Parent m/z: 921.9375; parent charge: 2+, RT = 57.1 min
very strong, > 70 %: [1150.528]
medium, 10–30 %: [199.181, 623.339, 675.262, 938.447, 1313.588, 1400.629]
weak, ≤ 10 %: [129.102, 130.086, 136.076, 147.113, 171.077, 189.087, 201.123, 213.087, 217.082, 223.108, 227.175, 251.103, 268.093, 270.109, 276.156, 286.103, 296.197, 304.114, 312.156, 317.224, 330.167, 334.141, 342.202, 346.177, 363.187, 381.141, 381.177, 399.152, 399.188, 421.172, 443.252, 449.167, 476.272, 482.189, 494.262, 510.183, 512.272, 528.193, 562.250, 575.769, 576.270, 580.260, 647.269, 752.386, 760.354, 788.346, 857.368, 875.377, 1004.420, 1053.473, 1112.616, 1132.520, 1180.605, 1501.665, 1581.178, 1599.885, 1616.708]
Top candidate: LIDTSYPDGEEFLSEK
Reliability: very high, 99%
Alternative assignments: none in contention
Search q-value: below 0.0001 | Source protein: Glycogen debranching protein GlgX (glgX, A0A0B7GWI8) | Position in protein: 675-690 | Observed mass: 1841.860 Da | Order not fixed by the main ion series: G9-E10
Peak labels: 129.102: y1-H2O | 130.086: y1-NH3 | 136.076: immonium Y | 147.113: y1 | 171.077: int TS-H2O | 189.087: int TS | 199.181: a2 | 201.123: int LS | 213.087: int PD | 217.082: int DT | 223.108: int SY-CO | 227.175: b2 | 251.103: int SY | 270.109: int PDG | 276.156: y2 | 286.103: int DTS-H2O | 304.114: int DTS | 312.156: int IDT-H2O | 330.167: int IDT | 342.202: b3 | 363.187: y3 | 399.152: int PDGE | 443.252: b4 | 476.272: y4 | 512.272: b5-H2O | 528.193: int PDGEE | 575.769: y10^2+ | 623.339: y5 | 675.262: int PDGEEF | 752.386: y6 | 938.447: y8 | 1053.473: y9 | 1132.520: y10-H2O | 1150.528: y10 | 1313.588: y11 | 1400.629: y12 | 1501.665: y13 | 1616.708: y14

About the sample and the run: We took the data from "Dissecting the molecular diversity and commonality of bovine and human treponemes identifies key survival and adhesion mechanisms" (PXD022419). Sample conditions: organism: Treponema phagedenis; material: cell pellet. Digestion protease: trypsin. The spectra were recorded on Q Exactive.